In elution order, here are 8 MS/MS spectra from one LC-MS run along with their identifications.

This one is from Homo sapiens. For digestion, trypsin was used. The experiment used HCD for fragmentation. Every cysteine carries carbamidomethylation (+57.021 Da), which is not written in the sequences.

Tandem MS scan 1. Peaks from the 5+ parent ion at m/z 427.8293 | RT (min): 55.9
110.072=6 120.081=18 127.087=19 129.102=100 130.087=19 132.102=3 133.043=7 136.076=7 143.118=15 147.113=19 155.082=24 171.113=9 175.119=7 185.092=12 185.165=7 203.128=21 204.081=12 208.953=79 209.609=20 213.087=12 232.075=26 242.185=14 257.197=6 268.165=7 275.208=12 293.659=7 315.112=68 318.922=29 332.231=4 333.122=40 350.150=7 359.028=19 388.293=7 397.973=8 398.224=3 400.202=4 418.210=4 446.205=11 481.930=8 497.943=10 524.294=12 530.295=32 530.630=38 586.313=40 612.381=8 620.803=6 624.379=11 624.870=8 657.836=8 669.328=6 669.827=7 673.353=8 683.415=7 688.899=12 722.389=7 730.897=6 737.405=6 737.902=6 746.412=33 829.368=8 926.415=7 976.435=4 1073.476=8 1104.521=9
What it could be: {"CATITPDEARVEEFKLKK": "99%"}
Modified residues: only the fixed ones
Chemical formula: C93H155N25O30S
Backbone bonds with an ion: 11 of 17
Protein match: Isocitrate dehydrogenase [NADP], mitochondrial (IDH2, P48735)
Observed mass: 2134.110 Da
Fragment assignments:
120.081	immonium F
129.102	y1-18
130.087	y1-17
133.043	a1
147.113	y1
204.081	a2
232.075	b2
257.197	y2-18
275.208	y2
315.112	b3-18
332.231	y5^2+
333.122	b3
388.293	y3
418.210	a4
446.205	b4
497.943	y12^3+
530.295	y13^3+
530.630	y13^3+ isotope
624.379	y10^2+
688.899	y11^2+
737.405	y12-18^2+
737.902	y12-17^2+
746.412	y12^2+

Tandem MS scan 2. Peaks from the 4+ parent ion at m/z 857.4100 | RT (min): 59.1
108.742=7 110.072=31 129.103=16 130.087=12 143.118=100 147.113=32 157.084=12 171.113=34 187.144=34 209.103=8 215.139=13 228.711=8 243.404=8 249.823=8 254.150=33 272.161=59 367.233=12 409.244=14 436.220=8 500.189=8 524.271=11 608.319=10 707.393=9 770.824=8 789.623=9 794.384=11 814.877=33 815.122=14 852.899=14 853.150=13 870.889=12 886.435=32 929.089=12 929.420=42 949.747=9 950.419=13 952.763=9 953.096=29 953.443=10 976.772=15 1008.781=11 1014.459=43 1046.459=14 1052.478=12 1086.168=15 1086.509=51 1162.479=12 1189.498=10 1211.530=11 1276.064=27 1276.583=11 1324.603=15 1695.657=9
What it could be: {"GITINAAHVEYSTAARHYAHTDCPGHADYVK selected as M+1": "90%"}
Modified residues: only the fixed ones
Chemical formula: C149H221N45O47S
Backbone bonds with an ion: 10 of 30
Protein match: Elongation factor Tu, mitochondrial (TUFM, P49411)
Observed mass: 3425.611 Da (M+1 peak)
Fragment assignments:
110.072	immonium H
129.103	y1-18
130.087	y1-17
143.118	a2
147.113	y1
171.113	b2
187.144	internal IT-28
209.103	internal AH
215.139	internal IT
254.150	b3-18
272.161	b3
367.233	b4-18
409.244	y3
524.271	y4
852.899	precursor-17^4+
853.150	precursor-17^4+ isotope
886.435	y8
929.089	y24^3+
929.420	y24^3+ isotope
952.763	y25^3+
953.096	y25^3+ isotope
1014.459	y27^3+
1324.603	y23^2+

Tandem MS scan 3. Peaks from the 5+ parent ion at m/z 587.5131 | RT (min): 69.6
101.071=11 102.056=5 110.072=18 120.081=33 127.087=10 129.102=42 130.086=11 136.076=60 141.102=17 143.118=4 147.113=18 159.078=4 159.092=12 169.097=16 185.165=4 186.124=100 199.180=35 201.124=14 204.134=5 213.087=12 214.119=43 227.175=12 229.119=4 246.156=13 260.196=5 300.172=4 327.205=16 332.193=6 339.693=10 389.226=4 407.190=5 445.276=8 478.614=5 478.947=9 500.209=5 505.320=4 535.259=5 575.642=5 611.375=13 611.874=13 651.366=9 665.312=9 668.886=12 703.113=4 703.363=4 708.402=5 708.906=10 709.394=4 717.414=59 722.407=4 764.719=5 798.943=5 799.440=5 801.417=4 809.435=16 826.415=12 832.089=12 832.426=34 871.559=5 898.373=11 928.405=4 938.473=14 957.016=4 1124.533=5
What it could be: {"NVIIWGNHSSTQYPDVNHAKVKLQGK": "99%"}
Modified residues: none
Chemical formula: C131H205N39O38
Backbone bonds with an ion: 12 of 25
Protein match: Malate dehydrogenase, cytoplasmic (MDH1, P40925)
Observed mass: 2932.529 Da
Fragment assignments:
101.071	immonium Q
110.072	immonium H
129.102	y1-18
130.086	y1-17
136.076	immonium Y
147.113	y1
159.092	immonium W
186.124	a2
199.180	internal II-28
204.134	y2
213.087	internal PD
214.119	b2
227.175	internal II
300.172	internal IW
327.205	b3
332.193	y3
445.276	y4
478.614	y13^3+
611.375	y11^2+
611.874	y11^2+ isotope
668.886	y12^2+
708.402	y13-18^2+
708.906	y13-17^2+
717.414	y13^2+
798.943	y14^2+
799.440	y14^2+ isotope
832.089	y22^3+
832.426	y22^3+ isotope
957.016	y17^2+

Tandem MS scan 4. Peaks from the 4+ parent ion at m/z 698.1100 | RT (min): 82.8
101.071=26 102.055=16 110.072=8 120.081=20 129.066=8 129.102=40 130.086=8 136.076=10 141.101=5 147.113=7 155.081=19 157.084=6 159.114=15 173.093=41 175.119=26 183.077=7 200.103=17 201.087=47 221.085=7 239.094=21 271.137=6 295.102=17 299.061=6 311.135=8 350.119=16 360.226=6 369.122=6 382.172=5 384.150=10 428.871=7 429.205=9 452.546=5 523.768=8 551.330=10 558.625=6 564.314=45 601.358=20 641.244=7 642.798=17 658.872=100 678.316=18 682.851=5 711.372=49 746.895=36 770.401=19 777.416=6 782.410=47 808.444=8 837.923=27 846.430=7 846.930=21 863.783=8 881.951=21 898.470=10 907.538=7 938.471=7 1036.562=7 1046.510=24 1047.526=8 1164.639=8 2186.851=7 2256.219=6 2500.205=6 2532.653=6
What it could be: {"AEAEKQLQQAQAAGAEQEVEKFTKR selected as M+1": "85%"}
Modified residues: none
Chemical formula: C118H194N36O42
Backbone bonds with an ion: 14 of 24
Protein match: Flap endonuclease 1 (FEN1, P39748)
Observed mass: 2788.411 Da (M+1 peak)
Fragment assignments:
101.071	immonium Q
102.055	immonium E
120.081	immonium F
129.066	internal AG
173.093	a2
175.119	y1
183.077	b2-18
200.103	internal QA
201.087	b2
271.137	internal AQA
551.330	y4
682.851	y11^2+
711.372	y12^2+
746.895	y13^2+
770.401	b7
782.410	y14^2+
837.923	y15-17^2+
846.430	y15^2+
846.930	y15^2+ isotope
881.951	y16^2+
898.470	b8
907.538	y7
1036.562	y8
1046.510	b20-18^2+
1164.639	y9

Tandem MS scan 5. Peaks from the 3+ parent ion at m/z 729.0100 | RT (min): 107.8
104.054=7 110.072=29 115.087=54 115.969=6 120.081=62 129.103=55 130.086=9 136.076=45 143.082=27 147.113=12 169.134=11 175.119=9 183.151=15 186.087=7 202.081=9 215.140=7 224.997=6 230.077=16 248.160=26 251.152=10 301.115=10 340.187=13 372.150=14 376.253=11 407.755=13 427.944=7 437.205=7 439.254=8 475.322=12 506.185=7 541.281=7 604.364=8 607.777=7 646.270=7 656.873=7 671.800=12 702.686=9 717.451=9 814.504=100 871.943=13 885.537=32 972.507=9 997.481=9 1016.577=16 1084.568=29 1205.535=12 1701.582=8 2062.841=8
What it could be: {"AANDAGYFN[Deamidated]DEMAPIEVKTK": "90%", "AAN[Deamidated]DAGYFNDEMAPIEVKTK": "5%", "AANDAGYFNDEMAPIEVKTK selected as M+1": "5%"}
Modified residues: deamidation on N9
Chemical formula: C95H145N23O34S
Backbone bonds with an ion: 11 of 19
Protein match: 3-ketoacyl-CoA thiolase, mitochondrial (ACAA2, P42765)
Observed mass: 2184.008 Da
Fragment assignments under the best match:
104.054	immonium M
115.087	a2
120.081	immonium F
129.103	y1-18
130.086	y1-17
136.076	immonium Y
143.082	b2
147.113	y1
186.087	internal AN
202.081	internal ND-28
230.077	internal ND
248.160	y2
301.115	internal AND
340.187	internal PIE
372.150	b4
376.253	y3
407.755	y7^2+
439.254	internal PIEV
475.322	y4
604.364	y5
717.451	y6
814.504	y7
885.537	y8
1016.577	y9

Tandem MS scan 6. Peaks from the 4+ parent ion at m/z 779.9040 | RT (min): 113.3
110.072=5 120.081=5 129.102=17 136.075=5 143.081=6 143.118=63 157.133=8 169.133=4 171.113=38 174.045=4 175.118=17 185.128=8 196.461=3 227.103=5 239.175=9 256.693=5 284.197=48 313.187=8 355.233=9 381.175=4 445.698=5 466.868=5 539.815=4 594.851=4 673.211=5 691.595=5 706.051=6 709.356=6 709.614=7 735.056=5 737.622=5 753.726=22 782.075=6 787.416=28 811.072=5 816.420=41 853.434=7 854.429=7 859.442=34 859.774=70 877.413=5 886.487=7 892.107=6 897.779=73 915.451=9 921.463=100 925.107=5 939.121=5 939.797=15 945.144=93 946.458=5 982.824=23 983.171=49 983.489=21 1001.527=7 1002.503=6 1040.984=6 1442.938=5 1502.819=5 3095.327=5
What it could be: {"GILAADESTGSIAKRLQSIGTENTEENRR": "90%"}
Modified residues: none
Chemical formula: C127H218N42O49
Backbone bonds with an ion: 11 of 28
Protein match: Fructose-bisphosphate aldolase A (ALDOA, P04075)
Observed mass: 3115.587 Da
Fragment assignments:
143.081	internal AA
143.118	a2
157.133	internal LA-28
171.113	b2
175.118	y1
185.128	internal LA
284.197	b3
355.233	b4
753.726	y20^3+
787.416	y21^3+
816.420	y22^3+
859.442	y23^3+
859.774	y23^3+ isotope
897.779	y24^3+
915.451	b10
921.463	y25^3+
945.144	y26^3+
982.824	y27^3+
1001.527	y17^2+

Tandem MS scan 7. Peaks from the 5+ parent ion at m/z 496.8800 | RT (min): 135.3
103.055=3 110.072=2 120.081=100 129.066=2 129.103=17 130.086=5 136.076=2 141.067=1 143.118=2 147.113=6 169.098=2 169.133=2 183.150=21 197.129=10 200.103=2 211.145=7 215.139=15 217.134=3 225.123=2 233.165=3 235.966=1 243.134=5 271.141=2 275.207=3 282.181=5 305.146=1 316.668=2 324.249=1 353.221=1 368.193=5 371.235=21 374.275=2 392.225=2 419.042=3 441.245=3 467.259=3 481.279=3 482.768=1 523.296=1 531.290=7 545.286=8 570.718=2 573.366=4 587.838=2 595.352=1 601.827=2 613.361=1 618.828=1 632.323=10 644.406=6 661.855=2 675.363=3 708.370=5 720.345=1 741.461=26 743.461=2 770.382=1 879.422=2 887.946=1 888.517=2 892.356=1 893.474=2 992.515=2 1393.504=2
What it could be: {"ELFPIAAQVDKEHLFPAAQVKK selected as M+1": "90%"}
Modified residues: none
Chemical formula: C116H183N29O31
Backbone bonds with an ion: 8 of 21
Protein match: Short-chain specific acyl-CoA dehydrogenase, mitochondrial (ACADS, P16219)
Observed mass: 2479.364 Da (M+1 peak)
Fragment assignments:
110.072	immonium H
120.081	immonium F
129.103	y1-18
130.086	y1-17
147.113	y1
169.098	internal PA
183.150	internal PI-28
200.103	internal AQ
211.145	internal PI
215.139	a2
225.123	b2-18
243.134	b2
271.141	internal AAQ
275.207	y2
282.181	internal PIA
368.193	internal PAAQ
371.235	y7^2+
374.275	y3
467.259	internal PAAQV
481.279	internal PIAAQ
531.290	b14^3+
573.366	y5
595.352	internal PAAQVK
644.406	y6
741.461	y7
888.517	y8

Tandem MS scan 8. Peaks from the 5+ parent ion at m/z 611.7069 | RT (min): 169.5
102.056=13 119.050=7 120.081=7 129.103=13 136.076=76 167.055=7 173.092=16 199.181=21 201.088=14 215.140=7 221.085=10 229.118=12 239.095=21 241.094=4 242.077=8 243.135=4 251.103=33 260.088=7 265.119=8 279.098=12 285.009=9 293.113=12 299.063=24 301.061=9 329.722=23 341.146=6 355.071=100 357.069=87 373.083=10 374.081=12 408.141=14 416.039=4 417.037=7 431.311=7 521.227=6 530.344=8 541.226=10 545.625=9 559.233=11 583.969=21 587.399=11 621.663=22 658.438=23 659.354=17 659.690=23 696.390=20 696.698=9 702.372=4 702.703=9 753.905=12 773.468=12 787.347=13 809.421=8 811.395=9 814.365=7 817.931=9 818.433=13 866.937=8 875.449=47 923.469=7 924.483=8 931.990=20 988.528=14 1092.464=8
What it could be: {"AEDGSVIDYELIDQDARDLYDAGVKRK": "99%"}
Modified residues: none
Chemical formula: C131H208N36O48
Backbone bonds with an ion: 14 of 26
Protein match: Annexin A2 (ANXA2, P07355)
Observed mass: 3053.498 Da
Fragment assignments:
102.056	immonium E
129.103	y1-18
136.076	immonium Y
173.092	a2
201.088	b2
215.140	internal EL-28
229.118	internal ID
242.077	internal DGS-18
243.135	internal EL
251.103	internal DY-28
260.088	internal DGS
265.119	internal YE-28
279.098	internal DY
293.113	internal YE
329.722	y6^2+
408.141	internal DYE
431.311	y3
521.227	internal IDYE
541.226	b6-18
545.625	y14^3+
559.233	b6
583.969	y15^3+
587.399	y5
621.663	y16^3+
658.438	y6
659.354	y17^3+
659.690	y17^3+ isotope
696.390	y12^2+
702.372	y18^3+
702.703	y18^3+ isotope
753.905	y13^2+
773.468	y7
787.347	b8
809.421	y14-17^2+
817.931	y14^2+
818.433	y14^2+ isotope
866.937	y15-17^2+
875.449	y15^2+
923.469	y16-17^2+
931.990	y16^2+
988.528	y17^2+